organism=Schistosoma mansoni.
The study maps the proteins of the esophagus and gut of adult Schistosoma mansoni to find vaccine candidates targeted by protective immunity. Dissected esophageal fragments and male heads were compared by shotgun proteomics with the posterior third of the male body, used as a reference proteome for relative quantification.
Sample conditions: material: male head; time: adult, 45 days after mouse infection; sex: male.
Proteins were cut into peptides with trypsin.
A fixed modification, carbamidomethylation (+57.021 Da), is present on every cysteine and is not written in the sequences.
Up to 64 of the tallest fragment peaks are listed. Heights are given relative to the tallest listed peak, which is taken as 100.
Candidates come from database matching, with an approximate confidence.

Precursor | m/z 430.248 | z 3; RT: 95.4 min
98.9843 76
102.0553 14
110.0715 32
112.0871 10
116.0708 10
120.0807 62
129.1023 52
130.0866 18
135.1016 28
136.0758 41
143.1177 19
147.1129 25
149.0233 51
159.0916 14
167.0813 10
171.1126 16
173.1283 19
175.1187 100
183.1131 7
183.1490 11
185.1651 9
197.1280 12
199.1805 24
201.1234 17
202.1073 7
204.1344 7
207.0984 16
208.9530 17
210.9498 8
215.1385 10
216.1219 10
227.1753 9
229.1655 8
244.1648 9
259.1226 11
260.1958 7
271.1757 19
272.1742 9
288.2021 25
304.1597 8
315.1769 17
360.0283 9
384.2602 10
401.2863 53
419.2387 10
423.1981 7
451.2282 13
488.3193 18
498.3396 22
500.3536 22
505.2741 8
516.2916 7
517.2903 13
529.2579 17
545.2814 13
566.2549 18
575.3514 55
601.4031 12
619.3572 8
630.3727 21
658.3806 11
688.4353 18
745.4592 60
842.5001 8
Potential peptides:
#1 KGLDDM(+15.99)LVLLR: almost certain
Modifications: oxidation on M6
Calculated mass: 1287.7221 Da
Intensity explained: 20%
Protein's organism: Schistosoma mansoni
Fragment matches: 112.0871: imm(R-NH3), 175.1187: y1, 271.1757: y2-NH3, 288.2021: y2, 384.2602: y3-NH3, 401.2863: y3, 500.3536: y4, 529.2579: b5
Probably mixed in: LGLSSLIR/2 at m/z 429.77, with 171.1126: b2, 488.3193: y4, 575.3514: y5, 688.4353: y6, 745.4592: y7